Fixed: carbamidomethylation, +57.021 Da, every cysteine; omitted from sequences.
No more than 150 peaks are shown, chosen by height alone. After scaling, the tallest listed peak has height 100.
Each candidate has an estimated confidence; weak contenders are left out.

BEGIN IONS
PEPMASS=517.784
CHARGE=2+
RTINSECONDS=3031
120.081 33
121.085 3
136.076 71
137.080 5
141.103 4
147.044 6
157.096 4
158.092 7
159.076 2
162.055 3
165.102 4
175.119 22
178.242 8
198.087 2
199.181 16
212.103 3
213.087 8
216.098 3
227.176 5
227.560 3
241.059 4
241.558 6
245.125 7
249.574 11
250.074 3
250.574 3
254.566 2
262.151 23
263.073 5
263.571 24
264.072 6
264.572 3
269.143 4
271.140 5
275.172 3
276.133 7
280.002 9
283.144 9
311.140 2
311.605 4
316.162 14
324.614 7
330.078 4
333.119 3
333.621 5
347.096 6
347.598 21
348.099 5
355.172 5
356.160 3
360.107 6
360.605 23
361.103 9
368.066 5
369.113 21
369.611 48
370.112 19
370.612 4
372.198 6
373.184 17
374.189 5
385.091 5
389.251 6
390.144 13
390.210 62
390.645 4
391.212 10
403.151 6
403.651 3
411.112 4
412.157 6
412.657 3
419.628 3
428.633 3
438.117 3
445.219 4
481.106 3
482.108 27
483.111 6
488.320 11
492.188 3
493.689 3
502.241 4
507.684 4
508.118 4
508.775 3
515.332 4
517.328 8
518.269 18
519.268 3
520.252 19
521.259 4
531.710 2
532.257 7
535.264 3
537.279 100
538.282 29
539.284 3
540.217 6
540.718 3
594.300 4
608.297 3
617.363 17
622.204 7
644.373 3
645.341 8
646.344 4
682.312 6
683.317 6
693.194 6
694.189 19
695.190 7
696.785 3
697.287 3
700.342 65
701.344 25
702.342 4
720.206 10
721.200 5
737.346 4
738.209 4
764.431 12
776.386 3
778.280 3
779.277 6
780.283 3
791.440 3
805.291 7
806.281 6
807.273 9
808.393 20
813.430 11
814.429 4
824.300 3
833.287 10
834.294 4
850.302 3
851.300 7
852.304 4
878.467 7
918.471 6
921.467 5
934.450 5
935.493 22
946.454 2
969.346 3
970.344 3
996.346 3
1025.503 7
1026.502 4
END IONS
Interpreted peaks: y3 at 275.172; y6 at 608.297; y7 at 737.346; y8 at 808.393; y9 at 921.467; b2 at 227.176; a2 at 199.181; p-H2O 2+ at 508.775; imm. F at 120.081; imm. F isotope at 121.085
Peptide candidates:
- LLAEDFAAGK 0.55
Observed mass: 1033.553 Da

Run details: The origin of the sample is Moorella thermoacetica ATCC 39073. Experimental condition: strain: ATCC 39073. The digest was prepared with trypsin. The fragmentation method was HCD, and the measurements were made on Orbitrap Fusion Lumos.